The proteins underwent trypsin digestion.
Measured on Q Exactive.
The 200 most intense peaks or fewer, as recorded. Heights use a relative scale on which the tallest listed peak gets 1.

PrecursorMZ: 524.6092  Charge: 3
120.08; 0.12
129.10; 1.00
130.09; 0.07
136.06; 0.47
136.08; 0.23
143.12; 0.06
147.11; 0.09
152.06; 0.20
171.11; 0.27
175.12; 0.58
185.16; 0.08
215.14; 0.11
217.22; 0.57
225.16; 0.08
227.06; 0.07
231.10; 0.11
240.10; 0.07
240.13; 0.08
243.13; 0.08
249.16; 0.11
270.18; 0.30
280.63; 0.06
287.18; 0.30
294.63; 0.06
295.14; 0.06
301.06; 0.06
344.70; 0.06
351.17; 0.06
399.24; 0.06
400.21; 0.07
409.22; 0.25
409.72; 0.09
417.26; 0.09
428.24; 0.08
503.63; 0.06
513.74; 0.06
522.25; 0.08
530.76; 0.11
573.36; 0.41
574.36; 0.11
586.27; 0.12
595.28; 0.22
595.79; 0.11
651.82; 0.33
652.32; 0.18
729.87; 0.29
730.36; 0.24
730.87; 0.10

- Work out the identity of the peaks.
  175.12 [y1]; 573.36 [y5]; 287.18 [y5++]; 344.70 [y6++]; 409.22 [y7++]; 530.76 [y9++]; 595.28 [y10++]; 651.82 [y11++]; 729.87 [y13++]; 171.11 [b2]; 270.18 [b3]; 428.24 [y4-NH3]; 400.21 [y7-H2O++]; 586.27 [y10-H2O++]; 143.12 [a2]; 215.14 [int. LE-CO]; 243.13 [int. LE]; 399.24 [int. KGGR]; 409.72 [y7++ iso1]; 574.36 [y5 iso1]; 595.79 [y10++ iso1]; 652.32 [y11++ iso1]

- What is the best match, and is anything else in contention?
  {"IGVLEQDEDKGGRR": 0.99}

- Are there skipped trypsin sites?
  Total missed: 2 (after K10 and R13).

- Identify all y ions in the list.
  y1, y5, y6, y7, y9, y10, y11 and y13.

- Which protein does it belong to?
  40S ribosomal protein S19 (AA0117_g7417, A0A4Q4NC82, Alternaria alternata), residues 110 to 123 (other genes whose proteins hold it: 1).

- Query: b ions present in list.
  b2 and b3.